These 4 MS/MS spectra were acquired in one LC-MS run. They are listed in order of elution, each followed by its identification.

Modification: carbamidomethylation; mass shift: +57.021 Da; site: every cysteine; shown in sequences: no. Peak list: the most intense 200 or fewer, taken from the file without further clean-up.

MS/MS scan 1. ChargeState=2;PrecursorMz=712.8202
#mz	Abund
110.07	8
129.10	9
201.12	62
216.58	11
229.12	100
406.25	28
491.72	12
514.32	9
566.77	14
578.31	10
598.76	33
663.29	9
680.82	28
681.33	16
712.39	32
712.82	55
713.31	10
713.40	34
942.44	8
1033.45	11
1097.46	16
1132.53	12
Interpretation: VEVDSSDDRM(ox)QK
Conf.: highly likely
Competing matches: none in contention
Modifications: oxidation on M10; Chemical formula: C55H93N17O25S; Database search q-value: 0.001; Order taken from the database: S5-D8, R9-K12
Fragment annotation:
129.10 → y1-H2O
201.12 → a2
229.12 → b2
491.72 → y8^2+
514.32 → y4-CH4SO
566.77 → y10-CH4SO^2+
578.31 → y4
598.76 → y10^2+
663.29 → y11^2+
712.82 → prec^2+
1097.46 → y9
1132.53 → y10-CH4SO

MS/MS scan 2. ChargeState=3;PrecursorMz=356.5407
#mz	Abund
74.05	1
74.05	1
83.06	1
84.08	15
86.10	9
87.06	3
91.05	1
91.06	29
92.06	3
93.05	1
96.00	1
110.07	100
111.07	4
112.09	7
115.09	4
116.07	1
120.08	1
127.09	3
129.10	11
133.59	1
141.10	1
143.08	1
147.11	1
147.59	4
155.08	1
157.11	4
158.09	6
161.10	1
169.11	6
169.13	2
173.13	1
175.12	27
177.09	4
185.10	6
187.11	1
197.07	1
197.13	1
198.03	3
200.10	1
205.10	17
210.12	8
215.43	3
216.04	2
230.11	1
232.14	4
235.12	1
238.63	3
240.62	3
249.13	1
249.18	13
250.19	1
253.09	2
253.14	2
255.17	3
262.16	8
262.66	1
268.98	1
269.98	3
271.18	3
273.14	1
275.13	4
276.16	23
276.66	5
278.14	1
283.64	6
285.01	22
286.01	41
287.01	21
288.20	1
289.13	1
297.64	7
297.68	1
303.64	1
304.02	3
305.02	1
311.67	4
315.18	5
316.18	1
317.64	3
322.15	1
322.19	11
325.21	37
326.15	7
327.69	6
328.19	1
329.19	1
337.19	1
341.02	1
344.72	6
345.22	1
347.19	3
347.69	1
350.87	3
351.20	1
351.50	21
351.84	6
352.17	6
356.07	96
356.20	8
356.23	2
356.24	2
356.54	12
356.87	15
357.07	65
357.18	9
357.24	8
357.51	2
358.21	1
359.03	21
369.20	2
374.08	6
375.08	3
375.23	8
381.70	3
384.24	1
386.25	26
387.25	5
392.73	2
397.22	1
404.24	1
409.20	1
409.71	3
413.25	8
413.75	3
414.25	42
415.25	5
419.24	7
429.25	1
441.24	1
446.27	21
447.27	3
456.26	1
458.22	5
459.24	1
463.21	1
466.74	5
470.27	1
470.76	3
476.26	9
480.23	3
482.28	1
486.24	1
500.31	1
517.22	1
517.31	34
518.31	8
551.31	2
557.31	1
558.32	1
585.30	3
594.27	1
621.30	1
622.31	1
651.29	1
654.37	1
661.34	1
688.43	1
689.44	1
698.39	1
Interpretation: RASVHAASLR
Conf.: almost certain
Competing matches: none in contention
Modifications: none; Chemical formula: C44H78N18O13; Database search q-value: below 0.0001; Order taken from the database: A2-S3
Fragment annotation:
86.10 → immonium L/I
110.07 → immonium H
111.07 → immonium H isotope
112.09 → immonium R-NH3
157.11 → y1-H2O
158.09 → b3^2+
175.12 → y1
230.11 → int AAS
271.18 → y2-NH3
276.16 → b5^2+
276.66 → b5^2+ isotope
288.20 → y2
311.67 → b6^2+
315.18 → b3
316.18 → b3 isotope
327.69 → y6^2+
347.19 → b7^2+
347.69 → b7^2+ isotope
356.54 → prec^3+
356.87 → prec^3+ isotope
358.21 → y3-NH3
375.23 → y3
381.70 → b8-H2O^2+
386.25 → a4
387.25 → a4 isotope
397.22 → b4-NH3
414.25 → b4
415.25 → b4 isotope
429.25 → y4-NH3
446.27 → y4
447.27 → y4 isotope
456.26 → y9^2+
517.31 → y5
518.31 → y5 isotope
551.31 → b5
654.37 → y6
Further peaks fit a co-eluting peptide: HRDANGPFR, 3+, precursor 357.18. Ions: y2 322.19, b3 409.20, y3 419.24, y4 476.26, b4 480.23, b5 594.27, y6 661.34

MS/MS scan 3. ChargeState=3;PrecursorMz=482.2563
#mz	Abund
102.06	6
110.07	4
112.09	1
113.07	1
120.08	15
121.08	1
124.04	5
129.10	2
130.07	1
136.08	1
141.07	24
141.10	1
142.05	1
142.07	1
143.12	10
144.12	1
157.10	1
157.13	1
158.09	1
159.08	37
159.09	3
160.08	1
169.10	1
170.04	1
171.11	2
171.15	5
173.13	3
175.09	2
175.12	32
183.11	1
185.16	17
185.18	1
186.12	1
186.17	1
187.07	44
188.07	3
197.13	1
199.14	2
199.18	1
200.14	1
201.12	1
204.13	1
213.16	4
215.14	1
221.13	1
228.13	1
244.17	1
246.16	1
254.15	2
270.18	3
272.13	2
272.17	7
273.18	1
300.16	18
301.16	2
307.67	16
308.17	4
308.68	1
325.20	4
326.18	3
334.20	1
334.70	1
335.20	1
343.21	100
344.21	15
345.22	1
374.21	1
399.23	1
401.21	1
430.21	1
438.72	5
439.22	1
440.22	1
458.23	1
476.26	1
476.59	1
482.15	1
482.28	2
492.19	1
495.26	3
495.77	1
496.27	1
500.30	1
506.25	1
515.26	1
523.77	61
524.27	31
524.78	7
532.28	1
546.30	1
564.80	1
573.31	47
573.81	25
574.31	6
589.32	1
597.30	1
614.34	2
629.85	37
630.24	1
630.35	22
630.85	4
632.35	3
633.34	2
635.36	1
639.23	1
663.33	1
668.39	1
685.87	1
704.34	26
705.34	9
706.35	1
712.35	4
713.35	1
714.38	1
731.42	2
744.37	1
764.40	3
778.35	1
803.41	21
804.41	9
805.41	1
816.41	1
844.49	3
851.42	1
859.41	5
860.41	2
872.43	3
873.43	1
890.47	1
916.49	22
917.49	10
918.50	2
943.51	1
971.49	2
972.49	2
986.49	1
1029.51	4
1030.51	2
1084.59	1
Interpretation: GELVGLFDRDPAR
Conf.: almost certain
Competing matches: none in contention
Modifications: none; Chemical formula: C63H101N19O20; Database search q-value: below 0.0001; Order taken from the database: G1-E2, F7-D8
Fragment annotation:
102.06 → immonium E
112.09 → immonium R-NH3
120.08 → immonium F
121.08 → immonium F isotope
129.10 → int VG-CO
141.10 → int PA-CO
143.12 → int GL-CO
144.12 → int GL-CO isotope
157.10 → int VG
158.09 → y1-NH3
159.08 → a2
160.08 → a2 isotope
169.10 → int PA
171.11 → int GL
175.12 → y1
185.16 → int LV-CO
186.17 → int LV-CO isotope
187.07 → b2
188.07 → b2 isotope
213.16 → int LV
246.16 → y2
270.18 → int LVG
300.16 → b3
301.16 → b3 isotope
307.67 → y5^2+
308.17 → y5^2+ isotope
308.68 → y5^2+ 2nd isotope
325.20 → y3-H2O
326.18 → y3-NH3
343.21 → y3
344.21 → y3 isotope
345.22 → y3 2nd isotope
399.23 → b4
430.21 → y7-NH3^2+
438.72 → y7^2+
439.22 → y7^2+ isotope
440.22 → y4-H2O
458.23 → y4
476.26 → prec-H2O^3+
476.59 → prec-NH3^3+
495.26 → y8^2+
495.77 → y8^2+ isotope
496.27 → y8^2+ 2nd isotope
515.26 → y9-NH3^2+
523.77 → y9^2+
524.27 → y9^2+ isotope
524.78 → y9^2+ 2nd isotope
573.31 → y10^2+
573.81 → y10^2+ isotope
574.31 → y10^2+ 2nd isotope
614.34 → y5
629.85 → y11^2+
630.35 → y11^2+ isotope
630.85 → y11^2+ 2nd isotope
859.41 → y7-NH3
860.41 → y7-NH3 isotope
1029.51 → y9-NH3
1030.51 → y9-NH3 isotope

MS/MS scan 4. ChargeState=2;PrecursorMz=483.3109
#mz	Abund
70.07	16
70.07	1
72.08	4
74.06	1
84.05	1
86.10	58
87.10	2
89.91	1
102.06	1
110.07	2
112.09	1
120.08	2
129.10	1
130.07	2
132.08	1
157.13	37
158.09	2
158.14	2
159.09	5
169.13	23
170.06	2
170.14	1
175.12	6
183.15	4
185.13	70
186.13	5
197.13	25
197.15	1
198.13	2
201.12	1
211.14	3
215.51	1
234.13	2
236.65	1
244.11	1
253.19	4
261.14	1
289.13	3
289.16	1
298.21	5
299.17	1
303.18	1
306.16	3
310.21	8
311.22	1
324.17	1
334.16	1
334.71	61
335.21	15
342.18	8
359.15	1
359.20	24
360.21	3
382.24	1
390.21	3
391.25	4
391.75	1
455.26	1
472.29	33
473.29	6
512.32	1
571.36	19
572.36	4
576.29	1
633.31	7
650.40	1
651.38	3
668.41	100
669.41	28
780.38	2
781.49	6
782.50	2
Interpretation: ALLPVLPSR
Conf.: almost certain
Competing matches: none in contention
Modifications: none; Chemical formula: C45H80N12O11; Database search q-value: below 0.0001; Order taken from the database: A1-L2, P7-S8
Fragment annotation:
70.07 → immonium P
72.08 → immonium V
86.10 → immonium L/I
87.10 → immonium L/I isotope
112.09 → immonium R-NH3
157.13 → a2
158.09 → y1-NH3
158.14 → a2 isotope
169.13 → int PV-CO
170.14 → int PV-CO isotope
175.12 → y1
183.15 → int LP-CO
185.13 → b2
186.13 → b2 isotope
197.13 → int PV
198.13 → int PV isotope
211.14 → int LP
236.65 → y4^2+
298.21 → b3
310.21 → int LPV
311.22 → int LPV isotope
334.71 → y6^2+
335.21 → y6^2+ isotope
342.18 → y3-NH3
359.20 → y3
360.21 → y3 isotope
382.24 → y7-H2O^2+
391.25 → y7^2+
391.75 → y7^2+ isotope
455.26 → y4-NH3
472.29 → y4
473.29 → y4 isotope
571.36 → y5
572.36 → y5 isotope
650.40 → y6-H2O
651.38 → y6-NH3
668.41 → y6
669.41 → y6 isotope
781.49 → y7
782.50 → y7 isotope

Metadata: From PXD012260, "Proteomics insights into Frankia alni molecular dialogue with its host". Organism: Frankia alni ACN14a. Experimental condition: strain: ACN14a. Digested with trypsin. What were the spectra measured on? Q Exactive.